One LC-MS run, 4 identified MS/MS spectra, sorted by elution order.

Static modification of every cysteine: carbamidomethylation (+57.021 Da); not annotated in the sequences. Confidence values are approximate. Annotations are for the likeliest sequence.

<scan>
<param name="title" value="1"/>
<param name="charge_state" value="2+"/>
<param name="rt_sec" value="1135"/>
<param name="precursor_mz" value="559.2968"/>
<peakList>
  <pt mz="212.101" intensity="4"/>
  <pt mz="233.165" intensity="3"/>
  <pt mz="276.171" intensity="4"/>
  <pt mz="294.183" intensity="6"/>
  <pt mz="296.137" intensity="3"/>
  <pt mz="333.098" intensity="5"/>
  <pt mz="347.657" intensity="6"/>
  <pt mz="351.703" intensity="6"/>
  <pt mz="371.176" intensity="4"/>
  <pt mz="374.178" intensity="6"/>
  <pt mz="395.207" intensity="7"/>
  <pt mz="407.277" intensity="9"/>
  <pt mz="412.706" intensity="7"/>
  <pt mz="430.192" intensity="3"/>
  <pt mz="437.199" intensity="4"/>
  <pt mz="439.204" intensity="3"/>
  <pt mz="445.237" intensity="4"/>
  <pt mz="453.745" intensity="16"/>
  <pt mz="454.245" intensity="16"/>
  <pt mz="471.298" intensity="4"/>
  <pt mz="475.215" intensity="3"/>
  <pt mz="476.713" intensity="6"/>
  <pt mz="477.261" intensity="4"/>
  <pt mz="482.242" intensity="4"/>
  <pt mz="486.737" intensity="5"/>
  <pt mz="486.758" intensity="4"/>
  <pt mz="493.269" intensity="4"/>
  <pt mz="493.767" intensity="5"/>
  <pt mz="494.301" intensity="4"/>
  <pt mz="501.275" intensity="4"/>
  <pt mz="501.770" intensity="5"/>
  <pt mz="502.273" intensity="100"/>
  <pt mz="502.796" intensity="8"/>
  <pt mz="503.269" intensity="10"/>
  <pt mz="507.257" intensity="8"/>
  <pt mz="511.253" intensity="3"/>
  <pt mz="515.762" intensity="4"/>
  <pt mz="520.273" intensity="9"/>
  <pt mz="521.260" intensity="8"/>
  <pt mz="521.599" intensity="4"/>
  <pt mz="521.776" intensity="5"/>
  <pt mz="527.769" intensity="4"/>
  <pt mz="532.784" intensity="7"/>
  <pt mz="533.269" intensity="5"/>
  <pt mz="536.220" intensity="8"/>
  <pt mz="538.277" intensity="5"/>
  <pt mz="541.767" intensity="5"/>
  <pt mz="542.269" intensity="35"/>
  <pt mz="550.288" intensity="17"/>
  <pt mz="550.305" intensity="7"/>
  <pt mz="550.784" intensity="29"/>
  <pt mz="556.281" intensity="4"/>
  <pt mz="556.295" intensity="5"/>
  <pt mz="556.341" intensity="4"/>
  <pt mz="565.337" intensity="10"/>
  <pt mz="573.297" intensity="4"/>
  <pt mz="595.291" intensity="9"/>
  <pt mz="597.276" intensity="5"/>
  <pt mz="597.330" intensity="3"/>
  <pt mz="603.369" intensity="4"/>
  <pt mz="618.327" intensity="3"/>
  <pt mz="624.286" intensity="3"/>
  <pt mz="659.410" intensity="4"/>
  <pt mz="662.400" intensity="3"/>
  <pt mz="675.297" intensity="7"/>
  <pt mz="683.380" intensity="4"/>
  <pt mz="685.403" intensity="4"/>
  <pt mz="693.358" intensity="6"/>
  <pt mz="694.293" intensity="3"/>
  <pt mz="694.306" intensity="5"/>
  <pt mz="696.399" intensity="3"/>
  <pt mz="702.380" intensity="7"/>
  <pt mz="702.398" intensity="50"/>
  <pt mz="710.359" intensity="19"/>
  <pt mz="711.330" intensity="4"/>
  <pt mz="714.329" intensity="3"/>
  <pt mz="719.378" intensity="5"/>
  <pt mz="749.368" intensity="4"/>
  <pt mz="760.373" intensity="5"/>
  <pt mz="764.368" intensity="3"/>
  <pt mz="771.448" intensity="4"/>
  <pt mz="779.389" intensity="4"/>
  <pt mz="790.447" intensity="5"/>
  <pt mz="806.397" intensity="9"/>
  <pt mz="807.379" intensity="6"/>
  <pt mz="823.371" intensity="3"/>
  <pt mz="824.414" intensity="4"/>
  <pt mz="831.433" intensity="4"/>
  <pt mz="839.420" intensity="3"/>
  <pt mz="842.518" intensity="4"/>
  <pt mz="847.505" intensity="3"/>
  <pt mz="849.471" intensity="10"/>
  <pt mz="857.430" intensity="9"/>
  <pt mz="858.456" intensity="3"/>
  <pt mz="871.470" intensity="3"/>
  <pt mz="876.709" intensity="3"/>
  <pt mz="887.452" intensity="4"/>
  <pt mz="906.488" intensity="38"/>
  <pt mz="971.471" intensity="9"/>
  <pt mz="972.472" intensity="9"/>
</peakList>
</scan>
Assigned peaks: {"212.101": "b2", "276.171": "y2-H2O", "294.183": "y2", "296.137": "int. HAS", "347.657": "b7-NH3(2+)", "351.703": "y6(2+)", "412.706": "b8(2+)", "445.237": "y8-NH3(2+)", "453.745": "y8(2+)", "454.245": "y8(2+) isotope", "493.269": "y9-H2O(2+)", "493.767": "y9-NH3(2+)", "494.301": "y4", "502.273": "y9(2+)", "536.220": "b5-NH3", "550.288": "prec-H2O(2+)", "550.784": "prec-NH3(2+)", "565.337": "y5", "624.286": "b6", "694.293": "b7-NH3", "702.398": "y6", "711.330": "b7", "806.397": "b8-H2O", "807.379": "b8-NH3", "824.414": "b8", "849.471": "y7", "906.488": "y8", "971.471": "b9", "972.472": "b9 isotope"}
Rank 1: NPGFHASLFK
Confidence: high
Modified residues: none | Share of listed intensity explained: 51%

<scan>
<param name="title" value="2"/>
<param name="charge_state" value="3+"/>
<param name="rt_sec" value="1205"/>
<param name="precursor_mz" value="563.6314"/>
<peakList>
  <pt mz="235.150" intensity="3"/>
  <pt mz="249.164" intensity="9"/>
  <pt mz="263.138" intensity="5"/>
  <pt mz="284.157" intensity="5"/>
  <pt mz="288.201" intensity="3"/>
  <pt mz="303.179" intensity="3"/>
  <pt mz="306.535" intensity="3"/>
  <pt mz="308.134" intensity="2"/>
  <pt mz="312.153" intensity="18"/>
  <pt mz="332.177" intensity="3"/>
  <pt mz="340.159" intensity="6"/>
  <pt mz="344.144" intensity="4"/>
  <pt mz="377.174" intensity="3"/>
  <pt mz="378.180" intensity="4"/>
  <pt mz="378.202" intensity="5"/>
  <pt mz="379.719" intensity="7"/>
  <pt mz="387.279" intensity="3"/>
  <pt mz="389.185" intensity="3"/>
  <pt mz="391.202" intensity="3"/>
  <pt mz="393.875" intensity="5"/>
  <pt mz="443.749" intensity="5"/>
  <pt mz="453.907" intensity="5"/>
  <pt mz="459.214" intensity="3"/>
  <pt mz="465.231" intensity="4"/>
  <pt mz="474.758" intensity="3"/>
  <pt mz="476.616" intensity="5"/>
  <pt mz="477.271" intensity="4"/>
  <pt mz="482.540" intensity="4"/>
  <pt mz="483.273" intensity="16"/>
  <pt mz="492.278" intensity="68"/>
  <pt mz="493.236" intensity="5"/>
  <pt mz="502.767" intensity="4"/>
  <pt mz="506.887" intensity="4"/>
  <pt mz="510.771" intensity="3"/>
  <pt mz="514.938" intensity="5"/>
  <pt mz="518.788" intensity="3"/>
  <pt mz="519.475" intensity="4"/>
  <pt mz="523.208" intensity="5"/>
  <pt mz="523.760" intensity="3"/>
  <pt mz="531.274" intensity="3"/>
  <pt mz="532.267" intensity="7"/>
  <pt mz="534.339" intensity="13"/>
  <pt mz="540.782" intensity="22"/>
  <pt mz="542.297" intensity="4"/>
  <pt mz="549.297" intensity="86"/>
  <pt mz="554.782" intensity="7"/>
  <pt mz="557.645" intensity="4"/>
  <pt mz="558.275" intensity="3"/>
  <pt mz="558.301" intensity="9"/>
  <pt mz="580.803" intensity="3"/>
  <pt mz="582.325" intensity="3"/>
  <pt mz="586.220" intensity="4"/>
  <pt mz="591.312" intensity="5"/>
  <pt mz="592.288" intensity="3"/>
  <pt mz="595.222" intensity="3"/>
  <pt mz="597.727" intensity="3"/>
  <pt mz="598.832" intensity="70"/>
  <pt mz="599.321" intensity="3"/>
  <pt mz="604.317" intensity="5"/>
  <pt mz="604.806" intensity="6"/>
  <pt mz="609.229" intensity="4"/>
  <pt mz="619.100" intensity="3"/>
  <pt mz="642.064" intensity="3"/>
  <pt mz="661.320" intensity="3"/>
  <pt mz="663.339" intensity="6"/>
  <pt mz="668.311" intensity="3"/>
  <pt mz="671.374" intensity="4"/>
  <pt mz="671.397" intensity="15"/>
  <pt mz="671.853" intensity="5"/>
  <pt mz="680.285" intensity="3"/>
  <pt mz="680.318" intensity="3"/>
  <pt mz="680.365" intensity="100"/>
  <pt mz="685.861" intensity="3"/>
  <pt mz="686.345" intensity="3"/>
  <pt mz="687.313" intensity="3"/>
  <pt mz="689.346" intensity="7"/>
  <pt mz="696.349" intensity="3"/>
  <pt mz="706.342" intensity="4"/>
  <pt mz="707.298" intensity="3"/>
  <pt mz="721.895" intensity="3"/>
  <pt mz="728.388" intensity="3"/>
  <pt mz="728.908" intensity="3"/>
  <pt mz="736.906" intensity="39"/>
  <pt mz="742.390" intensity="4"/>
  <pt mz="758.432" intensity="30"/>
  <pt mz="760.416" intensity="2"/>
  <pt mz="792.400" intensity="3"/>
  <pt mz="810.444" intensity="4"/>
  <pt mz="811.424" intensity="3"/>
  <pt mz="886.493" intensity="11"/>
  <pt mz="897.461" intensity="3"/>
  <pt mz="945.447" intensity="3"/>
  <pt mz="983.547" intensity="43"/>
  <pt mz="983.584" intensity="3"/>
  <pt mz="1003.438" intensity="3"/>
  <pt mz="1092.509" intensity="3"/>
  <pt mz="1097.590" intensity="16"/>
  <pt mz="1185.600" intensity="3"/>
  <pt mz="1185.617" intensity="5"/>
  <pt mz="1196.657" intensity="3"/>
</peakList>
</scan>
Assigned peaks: {"263.138": "int. YV", "288.201": "y2", "312.153": "b3-H2O", "378.202": "int. TLY", "379.719": "y6(2+)", "387.279": "y3", "443.749": "y7(2+)", "477.271": "int. TLYV", "483.273": "y8-H2O(2+)", "492.278": "y8(2+)", "493.236": "b4", "534.339": "y4", "540.782": "y9-NH3(2+)", "549.297": "y9(2+)", "598.832": "y10(2+)", "671.397": "y5", "671.853": "y11-NH3(2+)", "680.365": "y11(2+)", "696.349": "int. PQSHFV", "706.342": "b6", "728.388": "y12-NH3(2+)", "736.906": "y12(2+)", "758.432": "y6", "886.493": "y7", "983.547": "y8", "1097.590": "y9", "1196.657": "y10"}
Rank 1: DTLYVNPQSHFVIR
Confidence: high
Modified residues: none | Share of listed intensity explained: 68%

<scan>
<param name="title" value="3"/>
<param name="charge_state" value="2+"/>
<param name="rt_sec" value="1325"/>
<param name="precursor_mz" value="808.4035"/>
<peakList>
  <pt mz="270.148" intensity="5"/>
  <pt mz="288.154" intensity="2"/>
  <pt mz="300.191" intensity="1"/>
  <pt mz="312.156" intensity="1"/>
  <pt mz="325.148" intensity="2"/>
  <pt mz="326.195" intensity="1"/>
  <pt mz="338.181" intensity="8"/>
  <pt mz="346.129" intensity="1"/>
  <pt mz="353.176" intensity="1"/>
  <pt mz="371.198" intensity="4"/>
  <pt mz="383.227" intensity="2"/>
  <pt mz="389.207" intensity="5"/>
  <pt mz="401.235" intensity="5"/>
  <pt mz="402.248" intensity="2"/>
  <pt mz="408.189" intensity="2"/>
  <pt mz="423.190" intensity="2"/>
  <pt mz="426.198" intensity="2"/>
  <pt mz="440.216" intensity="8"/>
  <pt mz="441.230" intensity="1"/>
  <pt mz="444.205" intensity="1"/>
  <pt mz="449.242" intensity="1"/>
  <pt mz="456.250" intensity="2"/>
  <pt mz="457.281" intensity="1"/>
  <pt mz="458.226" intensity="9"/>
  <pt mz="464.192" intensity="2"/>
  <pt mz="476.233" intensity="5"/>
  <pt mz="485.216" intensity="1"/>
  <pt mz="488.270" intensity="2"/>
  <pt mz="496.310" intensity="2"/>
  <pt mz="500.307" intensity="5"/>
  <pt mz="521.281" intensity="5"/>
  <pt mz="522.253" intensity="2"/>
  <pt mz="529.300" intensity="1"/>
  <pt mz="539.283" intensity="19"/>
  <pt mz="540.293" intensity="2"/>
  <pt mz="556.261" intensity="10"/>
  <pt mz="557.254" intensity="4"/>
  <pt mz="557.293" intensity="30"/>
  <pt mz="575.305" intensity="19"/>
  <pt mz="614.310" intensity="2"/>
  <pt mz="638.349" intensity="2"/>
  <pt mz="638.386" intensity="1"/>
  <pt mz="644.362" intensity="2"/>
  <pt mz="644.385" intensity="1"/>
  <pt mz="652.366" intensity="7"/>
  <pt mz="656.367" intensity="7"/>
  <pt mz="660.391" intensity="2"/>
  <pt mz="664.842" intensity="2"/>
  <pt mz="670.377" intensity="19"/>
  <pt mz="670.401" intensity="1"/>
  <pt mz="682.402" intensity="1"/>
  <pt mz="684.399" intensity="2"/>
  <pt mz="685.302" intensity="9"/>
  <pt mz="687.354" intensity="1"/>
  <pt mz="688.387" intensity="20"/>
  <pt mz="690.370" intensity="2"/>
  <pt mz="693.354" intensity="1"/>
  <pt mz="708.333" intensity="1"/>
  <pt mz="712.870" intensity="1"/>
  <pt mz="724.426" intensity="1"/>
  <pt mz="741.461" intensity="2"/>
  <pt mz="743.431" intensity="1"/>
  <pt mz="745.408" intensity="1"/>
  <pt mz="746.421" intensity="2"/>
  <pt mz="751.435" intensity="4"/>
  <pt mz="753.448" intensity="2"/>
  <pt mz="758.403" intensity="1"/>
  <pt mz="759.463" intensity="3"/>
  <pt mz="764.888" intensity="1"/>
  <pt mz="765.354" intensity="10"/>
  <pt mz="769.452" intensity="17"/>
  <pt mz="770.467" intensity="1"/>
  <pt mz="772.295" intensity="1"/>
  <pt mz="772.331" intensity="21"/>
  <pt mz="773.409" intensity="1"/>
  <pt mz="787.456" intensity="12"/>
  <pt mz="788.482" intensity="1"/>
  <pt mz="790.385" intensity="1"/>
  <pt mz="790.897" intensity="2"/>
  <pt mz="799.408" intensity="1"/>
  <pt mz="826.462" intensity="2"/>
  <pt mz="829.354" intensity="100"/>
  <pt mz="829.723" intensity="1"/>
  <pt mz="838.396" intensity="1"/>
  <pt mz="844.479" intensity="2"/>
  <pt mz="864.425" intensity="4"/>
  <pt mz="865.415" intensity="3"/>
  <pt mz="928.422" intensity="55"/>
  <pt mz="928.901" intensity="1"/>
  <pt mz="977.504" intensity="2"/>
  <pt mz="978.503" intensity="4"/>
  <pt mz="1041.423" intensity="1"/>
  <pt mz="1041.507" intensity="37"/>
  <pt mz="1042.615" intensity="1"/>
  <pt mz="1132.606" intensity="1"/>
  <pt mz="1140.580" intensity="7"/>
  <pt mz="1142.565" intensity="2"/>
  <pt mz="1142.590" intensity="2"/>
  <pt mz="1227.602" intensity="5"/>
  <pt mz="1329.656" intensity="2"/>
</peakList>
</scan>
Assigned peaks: {"270.148": "b3-H2O", "288.154": "b3", "300.191": "int. SVL", "338.181": "y2", "371.198": "b4-H2O", "389.207": "b4", "458.226": "b5-H2O", "476.233": "b5", "485.216": "y3", "556.261": "y4", "557.293": "b6-H2O", "575.305": "b6", "614.310": "y11(2+)", "660.391": "a7", "664.842": "y12(2+)", "670.377": "b7-H2O", "685.302": "y5", "688.387": "b7", "708.333": "y6-CH4SO", "712.870": "y13-NH3(2+)", "759.463": "a8", "764.888": "y14(2+)", "765.354": "y7-CH4SO", "769.452": "b8-H2O", "772.331": "y6", "787.456": "b8", "799.408": "prec-H2O(2+)", "826.462": "b9-H2O", "829.354": "y7", "844.479": "b9", "864.425": "y8-CH4SO", "928.422": "y8", "977.504": "y9-CH4SO", "1041.507": "y9", "1140.580": "y10", "1227.602": "y11"}
Rank 1: SSITSVLVGSEAM[Oxidation]YR
Confidence: high
Modified residues: oxidation on M13 | Share of listed intensity explained: 74% | Species: Pichia kudriavzevii

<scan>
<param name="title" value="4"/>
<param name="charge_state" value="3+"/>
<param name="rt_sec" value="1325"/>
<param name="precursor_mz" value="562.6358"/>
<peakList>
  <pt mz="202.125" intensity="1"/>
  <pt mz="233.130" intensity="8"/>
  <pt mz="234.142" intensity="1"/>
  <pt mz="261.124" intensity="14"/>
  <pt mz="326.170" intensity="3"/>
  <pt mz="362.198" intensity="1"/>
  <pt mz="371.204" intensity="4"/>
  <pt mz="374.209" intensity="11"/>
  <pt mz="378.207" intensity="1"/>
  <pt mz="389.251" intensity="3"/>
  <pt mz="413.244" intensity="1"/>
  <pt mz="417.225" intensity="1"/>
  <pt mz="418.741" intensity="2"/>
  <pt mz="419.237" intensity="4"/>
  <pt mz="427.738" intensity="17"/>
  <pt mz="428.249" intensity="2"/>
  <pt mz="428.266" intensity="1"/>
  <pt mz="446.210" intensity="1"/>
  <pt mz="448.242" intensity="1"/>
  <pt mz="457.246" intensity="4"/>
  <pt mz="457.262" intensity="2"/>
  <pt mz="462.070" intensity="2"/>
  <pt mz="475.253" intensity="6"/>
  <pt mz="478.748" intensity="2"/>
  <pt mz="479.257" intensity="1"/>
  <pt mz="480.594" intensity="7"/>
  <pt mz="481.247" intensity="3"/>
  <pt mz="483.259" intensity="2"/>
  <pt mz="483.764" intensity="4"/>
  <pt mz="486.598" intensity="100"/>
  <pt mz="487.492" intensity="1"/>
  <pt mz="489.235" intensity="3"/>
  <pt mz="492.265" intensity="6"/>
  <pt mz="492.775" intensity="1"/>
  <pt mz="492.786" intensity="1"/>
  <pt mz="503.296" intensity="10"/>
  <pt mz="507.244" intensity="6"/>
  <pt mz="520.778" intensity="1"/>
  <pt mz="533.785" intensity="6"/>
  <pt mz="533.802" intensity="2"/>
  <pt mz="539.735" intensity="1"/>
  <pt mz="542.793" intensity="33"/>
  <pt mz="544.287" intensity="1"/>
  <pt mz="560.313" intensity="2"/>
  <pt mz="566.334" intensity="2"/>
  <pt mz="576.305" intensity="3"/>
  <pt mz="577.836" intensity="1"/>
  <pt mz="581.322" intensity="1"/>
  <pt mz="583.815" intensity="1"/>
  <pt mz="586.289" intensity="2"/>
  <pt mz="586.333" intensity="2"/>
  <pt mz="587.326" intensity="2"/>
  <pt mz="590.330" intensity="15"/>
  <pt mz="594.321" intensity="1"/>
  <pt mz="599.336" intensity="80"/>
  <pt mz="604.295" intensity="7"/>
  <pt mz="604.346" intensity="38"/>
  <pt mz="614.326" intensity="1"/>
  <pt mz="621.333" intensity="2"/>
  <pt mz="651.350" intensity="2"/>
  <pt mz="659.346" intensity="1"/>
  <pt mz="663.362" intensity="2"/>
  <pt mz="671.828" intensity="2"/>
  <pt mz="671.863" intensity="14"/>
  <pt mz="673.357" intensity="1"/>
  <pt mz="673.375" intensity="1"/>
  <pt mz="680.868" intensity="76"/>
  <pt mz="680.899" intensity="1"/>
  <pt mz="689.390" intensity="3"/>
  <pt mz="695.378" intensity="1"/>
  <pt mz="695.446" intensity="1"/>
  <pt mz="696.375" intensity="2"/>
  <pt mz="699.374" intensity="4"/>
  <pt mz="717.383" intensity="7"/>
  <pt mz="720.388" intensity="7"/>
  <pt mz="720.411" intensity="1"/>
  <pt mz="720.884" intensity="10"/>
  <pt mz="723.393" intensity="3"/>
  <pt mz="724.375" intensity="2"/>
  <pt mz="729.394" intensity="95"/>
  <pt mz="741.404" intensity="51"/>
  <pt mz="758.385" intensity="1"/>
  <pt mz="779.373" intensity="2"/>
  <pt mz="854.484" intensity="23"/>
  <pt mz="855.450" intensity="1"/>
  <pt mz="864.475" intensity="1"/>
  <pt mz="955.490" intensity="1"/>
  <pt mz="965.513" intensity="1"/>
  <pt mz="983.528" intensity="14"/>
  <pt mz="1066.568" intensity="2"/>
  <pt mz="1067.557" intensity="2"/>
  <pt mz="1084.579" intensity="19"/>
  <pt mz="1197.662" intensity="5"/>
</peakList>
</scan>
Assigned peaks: {"233.130": "int. PY-CO", "261.124": "int. PY", "326.170": "b3", "362.198": "y6-H2O(2+)", "371.204": "y6(2+)", "374.209": "int. IPY", "389.251": "y3", "418.741": "y7-H2O(2+)", "419.237": "y7-NH3(2+)", "475.253": "int. PYLT", "483.259": "y8-H2O(2+)", "486.598": "y12(3+)", "489.235": "b4", "492.265": "y8(2+)", "503.296": "y4", "507.244": "int. YLTE", "533.785": "y9-H2O(2+)", "542.793": "y9(2+)", "586.333": "y5-H2O", "590.330": "y10-H2O(2+)", "599.336": "y10(2+)", "604.295": "int. PYLTE", "604.346": "y5", "671.863": "y11-H2O(2+)", "680.868": "y11(2+)", "717.383": "int. PYLTEL", "720.388": "y12-H2O(2+)", "720.884": "y12-NH3(2+)", "723.393": "y6-H2O", "724.375": "y6-NH3", "729.394": "y12(2+)", "741.404": "y6", "854.484": "y7", "965.513": "y8-H2O", "983.528": "y8", "1066.568": "y9-H2O", "1067.557": "y9-NH3", "1084.579": "y9", "1197.662": "y10"}
Rank 1: DIPYLTELHTNTIR
Confidence: high
Modified residues: none | Share of listed intensity explained: 86%

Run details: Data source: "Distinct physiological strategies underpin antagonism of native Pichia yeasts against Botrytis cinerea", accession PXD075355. The study's record names Pichia kudriavzevii and Pichia kluyveri. The study examines the physiological strategies by which native Pichia yeasts antagonise the grey mould fungus Botrytis cinerea. Proteomes of Pichia kluyveri and Pichia kudriavzevii grown in mono-culture were profiled by label-free proteomics; only one run per species is deposited here. Sample details: material: cells from culture; treatment: mono-culture. Cleaved with trypsin. Analysis was carried out on timsTOF Pro.